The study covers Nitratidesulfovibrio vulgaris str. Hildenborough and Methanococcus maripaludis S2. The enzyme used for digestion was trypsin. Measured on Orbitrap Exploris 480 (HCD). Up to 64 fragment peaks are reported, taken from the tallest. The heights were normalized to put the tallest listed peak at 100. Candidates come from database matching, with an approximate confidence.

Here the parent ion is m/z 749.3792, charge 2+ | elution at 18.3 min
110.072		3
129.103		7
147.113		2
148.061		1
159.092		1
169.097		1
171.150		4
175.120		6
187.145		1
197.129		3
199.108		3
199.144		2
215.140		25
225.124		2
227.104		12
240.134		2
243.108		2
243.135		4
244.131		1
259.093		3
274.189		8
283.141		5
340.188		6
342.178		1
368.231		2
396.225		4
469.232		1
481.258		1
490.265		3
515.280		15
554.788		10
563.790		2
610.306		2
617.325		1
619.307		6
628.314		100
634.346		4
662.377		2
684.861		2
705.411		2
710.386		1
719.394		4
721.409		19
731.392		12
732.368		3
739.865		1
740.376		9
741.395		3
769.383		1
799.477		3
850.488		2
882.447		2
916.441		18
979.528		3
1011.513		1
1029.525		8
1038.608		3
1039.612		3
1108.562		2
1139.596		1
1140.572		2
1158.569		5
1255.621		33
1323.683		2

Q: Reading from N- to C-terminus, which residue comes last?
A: E (glutamate).

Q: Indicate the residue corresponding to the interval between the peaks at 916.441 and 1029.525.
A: A gap of 113.084 fits leucine or isoleucine (L/I), residue mass 113.084.

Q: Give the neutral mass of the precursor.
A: First m/z − 1.00728, then × 2: 1496.744 Da.

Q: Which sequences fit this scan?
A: EIPELPREKEEE (99%)

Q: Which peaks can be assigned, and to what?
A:
148.061 → y1
916.441 → y7
1029.525 → y8
1158.569 → y9
1255.621 → y10
628.314 → y10^2+
684.861 → y11^2+
243.135 → b2
340.188 → b3
469.232 → b4
259.093 → y2-H2O
1011.513 → y8-H2O
619.307 → y10-H2O^2+
225.124 → b2-H2O
215.140 → a2
740.376 → parent-H2O^2+
199.108 → internal-PE-CO
227.104 → internal-PE
769.383 → internal-PREKEE

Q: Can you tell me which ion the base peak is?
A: The m/z 628.314 peak is y10^2+, meaning the last 10 residues (PELPREKEEE), charge 2+.